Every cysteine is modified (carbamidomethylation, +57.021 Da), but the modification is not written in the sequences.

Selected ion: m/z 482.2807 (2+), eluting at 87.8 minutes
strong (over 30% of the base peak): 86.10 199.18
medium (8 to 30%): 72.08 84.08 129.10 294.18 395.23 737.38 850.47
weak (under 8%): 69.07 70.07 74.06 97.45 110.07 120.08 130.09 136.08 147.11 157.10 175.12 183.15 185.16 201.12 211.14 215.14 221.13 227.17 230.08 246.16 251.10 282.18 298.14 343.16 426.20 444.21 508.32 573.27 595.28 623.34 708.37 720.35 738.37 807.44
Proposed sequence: LINDITFK - 0.99
PTMs: none; Theoretical neutral mass: 962.5437 Da; Explained intensity: 80%; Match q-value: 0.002; Observed mass: 962.547 Da
Explained peaks: 74.06: Imm-T | 84.08: Imm-K-NH3 | 86.10: Imm-L/I | 120.08: Imm-F | 129.10: y1-H2O | 130.09: y1-NH3 | 147.11: y1 | 199.18: a2 | 215.14: int IT | 227.17: b2 | 230.08: int ND | 294.18: y2 | 343.16: int IND | 395.23: y3 | 444.21: int NDIT | 508.32: y4 | 623.34: y5 | 720.35: y6-NH3 | 737.38: y6 | 850.47: y7

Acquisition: Digestion was done with trypsin. The mass spectrometer used for acquisition was Q Exactive Plus.